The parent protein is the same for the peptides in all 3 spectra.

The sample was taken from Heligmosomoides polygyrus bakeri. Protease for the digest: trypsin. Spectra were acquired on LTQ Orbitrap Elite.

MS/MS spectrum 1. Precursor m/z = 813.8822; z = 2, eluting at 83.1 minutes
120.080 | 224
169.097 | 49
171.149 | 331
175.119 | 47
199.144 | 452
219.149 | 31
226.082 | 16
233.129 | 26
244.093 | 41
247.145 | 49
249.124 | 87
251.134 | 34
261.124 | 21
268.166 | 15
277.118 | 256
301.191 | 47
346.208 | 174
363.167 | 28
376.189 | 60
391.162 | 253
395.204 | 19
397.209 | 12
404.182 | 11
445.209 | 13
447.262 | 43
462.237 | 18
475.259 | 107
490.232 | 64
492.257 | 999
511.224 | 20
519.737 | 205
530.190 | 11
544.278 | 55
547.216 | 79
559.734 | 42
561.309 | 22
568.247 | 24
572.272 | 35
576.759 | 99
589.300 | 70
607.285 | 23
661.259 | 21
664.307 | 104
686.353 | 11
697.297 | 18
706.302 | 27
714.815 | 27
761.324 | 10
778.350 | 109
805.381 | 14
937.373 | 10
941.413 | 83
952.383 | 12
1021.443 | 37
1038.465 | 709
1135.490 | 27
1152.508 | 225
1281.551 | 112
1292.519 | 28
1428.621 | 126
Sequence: VVFENPYNGDPGYR [0.99]
Identified fragments:
120.08,imm F
171.15,a2
175.12,y1
199.14,b2
219.15,internal VF-CO
226.08,internal EN-H2O
233.13,internal PY-CO
244.09,internal EN
247.15,internal VF
249.12,internal FE-CO
261.12,internal PY
277.12,internal FE
376.19,internal VFE
391.16,internal FEN
395.20,y3
447.26,a4
475.26,b4
490.23,internal VFEN
492.26,y4
511.22,y9-NH3++
519.74,y9++
547.22,internal PYNGD
568.25,y10-NH3++
572.27,b5-NH3
576.76,y10++
589.30,b5
607.29,y5
664.31,y6
686.35,b6
706.30,y12-NH3++
714.82,y12++
761.32,y7-NH3
778.35,y7
941.41,y8
1021.44,y9-NH3
1038.47,y9
1152.51,y10
1281.55,y11
1428.62,y12

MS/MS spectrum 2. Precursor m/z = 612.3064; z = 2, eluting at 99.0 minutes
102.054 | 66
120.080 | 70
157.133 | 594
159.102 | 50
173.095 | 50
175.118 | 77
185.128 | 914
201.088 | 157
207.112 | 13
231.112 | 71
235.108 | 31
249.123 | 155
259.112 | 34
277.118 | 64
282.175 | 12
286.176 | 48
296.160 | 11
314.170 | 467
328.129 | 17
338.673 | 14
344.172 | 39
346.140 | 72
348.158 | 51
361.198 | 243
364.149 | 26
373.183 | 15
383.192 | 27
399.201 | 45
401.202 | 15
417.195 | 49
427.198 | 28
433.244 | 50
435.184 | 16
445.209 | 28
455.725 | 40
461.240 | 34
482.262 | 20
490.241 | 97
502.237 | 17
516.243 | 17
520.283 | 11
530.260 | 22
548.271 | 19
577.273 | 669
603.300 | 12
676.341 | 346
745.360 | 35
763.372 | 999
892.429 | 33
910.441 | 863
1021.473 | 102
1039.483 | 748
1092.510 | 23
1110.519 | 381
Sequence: LAEFSVSEWR [0.99]
Identified fragments:
102.05,imm E
120.08,imm F
157.13,a2
175.12,y1
185.13,b2
201.09,internal AE
207.11,internal FS-CO
235.11,internal FS
249.12,internal EF-CO
277.12,internal EF
286.18,a3
296.16,b3-H2O
314.17,b3
338.67,y5++
344.17,y2-NH3
346.14,internal EFS-H2O
348.16,internal AEF
361.20,y2
364.15,internal EFS
373.18,y6-H2O++
433.24,a4
435.18,internal AEFS
455.73,y7++
461.24,b4
490.24,y3
530.26,b5-H2O
548.27,b5
577.27,y4
603.30,p-H2O++
676.34,y5
745.36,y6-H2O
763.37,y6
892.43,y7-H2O
910.44,y7
1021.47,y8-H2O
1039.48,y8
1092.51,y9-H2O
1110.52,y9

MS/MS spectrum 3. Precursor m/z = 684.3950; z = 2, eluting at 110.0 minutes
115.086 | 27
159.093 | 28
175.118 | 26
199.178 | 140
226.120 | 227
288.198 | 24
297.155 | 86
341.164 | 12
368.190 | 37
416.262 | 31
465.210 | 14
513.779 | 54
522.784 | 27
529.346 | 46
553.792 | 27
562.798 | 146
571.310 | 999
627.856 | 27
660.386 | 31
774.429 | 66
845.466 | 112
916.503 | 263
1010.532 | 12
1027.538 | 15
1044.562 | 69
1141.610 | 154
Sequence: LLPQAANMLQLR [0.99]
Identified fragments:
175.12,y1
199.18,a2
226.12,internal PQ
297.16,internal PQA
368.19,internal PQAA
416.26,y3
522.78,y9++
529.35,y4
562.80,y10-NH3++
571.31,y10++
627.86,y11++
660.39,y5
774.43,y6
845.47,y7
916.50,y8
1027.54,y9-NH3
1044.56,y9
1141.61,y10

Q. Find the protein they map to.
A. Venom allergen/ancylostoma secreted protein-like 9 (G4XWX8).

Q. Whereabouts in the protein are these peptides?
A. LAEFSVSEWR (117-126), VVFENPYNGDPGYR (132-145), LLPQAANMLQLR (281-292).

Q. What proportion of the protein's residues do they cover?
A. They account for 36 of the protein's 443 residues (8%).